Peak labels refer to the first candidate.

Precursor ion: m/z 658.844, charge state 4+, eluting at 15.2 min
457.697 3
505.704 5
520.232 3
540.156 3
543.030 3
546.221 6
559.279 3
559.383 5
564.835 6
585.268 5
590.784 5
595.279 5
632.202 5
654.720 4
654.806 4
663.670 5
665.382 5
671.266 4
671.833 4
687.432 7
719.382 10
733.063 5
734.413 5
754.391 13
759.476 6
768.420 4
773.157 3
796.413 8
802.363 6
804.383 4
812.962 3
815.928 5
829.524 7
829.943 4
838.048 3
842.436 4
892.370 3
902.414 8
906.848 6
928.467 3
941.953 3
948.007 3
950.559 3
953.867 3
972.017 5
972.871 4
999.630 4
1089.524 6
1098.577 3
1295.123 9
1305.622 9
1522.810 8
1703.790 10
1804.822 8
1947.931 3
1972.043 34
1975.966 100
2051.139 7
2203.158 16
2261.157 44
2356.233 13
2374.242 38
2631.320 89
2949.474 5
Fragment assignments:
- 559.383: y5
- 687.432: y6 +Q
- 829.524: y8 +AA
- 999.630: y10 +AV
- 564.835: y11^2 +E
- 2261.157: y21
- 754.391: y21^3
- 2374.242: y22 +L
- 902.414: b16^2
- 972.017: y18-NH3^2
- 2356.233: y22-H2O
Candidates, best first: {"[Gln->pyro-Glu]-QFLGDEETVRKAM[Oxidation]EAVAAQGKVKK": "90%"}
Mods: cyclisation to pyroglutamate on the N-terminus and oxidation on M13; Chemical formula: C114H190N32O37S; Monoisotopic mass: 2631.3690 Da; Matched intensity: 24%; Bond coverage: 7 of 23; Observed mass: 2631.347 Da; Residues the ladder does not order: Q1-F2, G4-M13, A15-V16, G20-K24

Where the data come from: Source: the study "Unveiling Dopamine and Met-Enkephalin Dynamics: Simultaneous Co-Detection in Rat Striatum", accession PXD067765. Organism of origin: Rattus norvegicus. The peptides under study were measured in the absence of a protease digestion step. For these measurements the instrument was timsTOF Pro 2.